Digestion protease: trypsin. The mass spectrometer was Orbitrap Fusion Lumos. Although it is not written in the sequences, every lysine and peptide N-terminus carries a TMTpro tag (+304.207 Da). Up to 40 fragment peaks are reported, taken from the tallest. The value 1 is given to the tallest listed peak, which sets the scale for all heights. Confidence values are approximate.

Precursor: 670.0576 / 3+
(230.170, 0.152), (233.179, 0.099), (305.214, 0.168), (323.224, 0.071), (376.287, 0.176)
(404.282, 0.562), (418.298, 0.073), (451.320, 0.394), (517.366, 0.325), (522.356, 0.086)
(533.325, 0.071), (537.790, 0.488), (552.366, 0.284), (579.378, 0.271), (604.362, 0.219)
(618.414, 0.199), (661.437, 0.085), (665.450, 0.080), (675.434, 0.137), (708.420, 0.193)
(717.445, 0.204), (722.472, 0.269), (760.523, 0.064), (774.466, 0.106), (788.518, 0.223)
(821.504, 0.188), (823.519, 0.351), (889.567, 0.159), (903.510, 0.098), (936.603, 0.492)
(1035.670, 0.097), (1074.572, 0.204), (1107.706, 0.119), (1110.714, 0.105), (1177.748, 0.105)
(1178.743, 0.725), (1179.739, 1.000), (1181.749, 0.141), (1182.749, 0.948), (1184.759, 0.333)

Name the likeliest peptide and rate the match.
#1 EVALGENGIIEGAK | very high, 98%

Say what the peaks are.
y1 = 451.320; y2 = 522.356; y3 = 579.378; y4 = 708.420; y5 = 821.504; b2 = 533.325; b3 = 604.362; b4 = 717.445; b5 = 774.466; b6 = 903.510; b8 = 1074.572; whole tag = 305.214

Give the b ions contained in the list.
b2, b3, b4, b5, b6 and b8.

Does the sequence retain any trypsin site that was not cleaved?
Zero.